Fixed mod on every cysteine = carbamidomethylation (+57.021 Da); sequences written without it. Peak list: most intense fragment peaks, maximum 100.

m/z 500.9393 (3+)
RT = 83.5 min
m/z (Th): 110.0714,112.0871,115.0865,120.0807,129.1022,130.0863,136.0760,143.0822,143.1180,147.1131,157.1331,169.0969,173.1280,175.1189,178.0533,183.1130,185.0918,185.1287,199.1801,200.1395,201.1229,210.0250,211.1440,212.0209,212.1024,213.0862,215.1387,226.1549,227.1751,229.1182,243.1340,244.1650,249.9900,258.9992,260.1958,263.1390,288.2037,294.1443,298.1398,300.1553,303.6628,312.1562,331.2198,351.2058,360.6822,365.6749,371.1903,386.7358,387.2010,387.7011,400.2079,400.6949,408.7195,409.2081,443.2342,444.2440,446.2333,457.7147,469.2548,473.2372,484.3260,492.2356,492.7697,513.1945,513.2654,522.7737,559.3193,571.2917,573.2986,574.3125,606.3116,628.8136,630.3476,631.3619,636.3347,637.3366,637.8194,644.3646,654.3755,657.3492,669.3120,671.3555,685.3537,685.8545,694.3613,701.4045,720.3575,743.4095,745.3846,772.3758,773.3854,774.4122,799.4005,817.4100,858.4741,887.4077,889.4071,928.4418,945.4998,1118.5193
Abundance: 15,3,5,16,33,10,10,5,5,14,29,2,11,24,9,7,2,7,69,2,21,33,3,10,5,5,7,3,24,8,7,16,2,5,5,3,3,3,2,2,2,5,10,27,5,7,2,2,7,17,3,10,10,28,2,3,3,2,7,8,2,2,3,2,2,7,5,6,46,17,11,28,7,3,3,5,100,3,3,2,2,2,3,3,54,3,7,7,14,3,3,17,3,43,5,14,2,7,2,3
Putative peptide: ILETVEDIQERR (99%)
PTMs: none
Theoretical neutral mass: 1499.7944 Da
Mass error: +1.1 ppm
Backbone bonds with an ion: 9 of 11
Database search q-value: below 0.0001
Species: Drosophila melanogaster
Measured neutral mass: 1499.796 Da
Fragment annotation:
  637.82 y10^2
  199.18 a2
  694.36 y11^2
  573.30 y9^2
  628.81 y10-H2O^2
  351.21 y5^2
  227.18 b2
  175.12 y1
  201.12 int. TV
  173.13 int. TV-CO
  331.22 y2
  408.72 y6^2
  229.12 int. VE
  473.24 y7^2
  215.14 int. LE-CO
  522.77 y8^2
  243.13 int. LE
  928.44 y7-NH3
  183.11 int. TV-H2O
  571.29 y4-NH3
  799.40 y6-NH3
  701.40 y5
  112.09 immonium R-NH3
  685.85 y11-NH3^2
  685.35 y11-H2O^2
  400.21 y6-NH3^2
  443.23 y3-NH3
  371.19 int. IQE

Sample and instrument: The sample analysed here came from Drosophila melanogaster. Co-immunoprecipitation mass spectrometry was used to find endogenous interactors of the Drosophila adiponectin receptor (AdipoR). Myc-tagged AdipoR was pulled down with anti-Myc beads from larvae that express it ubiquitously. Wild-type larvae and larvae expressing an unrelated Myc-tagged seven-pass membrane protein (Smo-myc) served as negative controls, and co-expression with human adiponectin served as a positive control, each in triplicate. Sample details: material: whole larvae lysate; extract: anti-Myc immunoprecipitation. For digestion, trypsin was used. Source instrument: Q Exactive.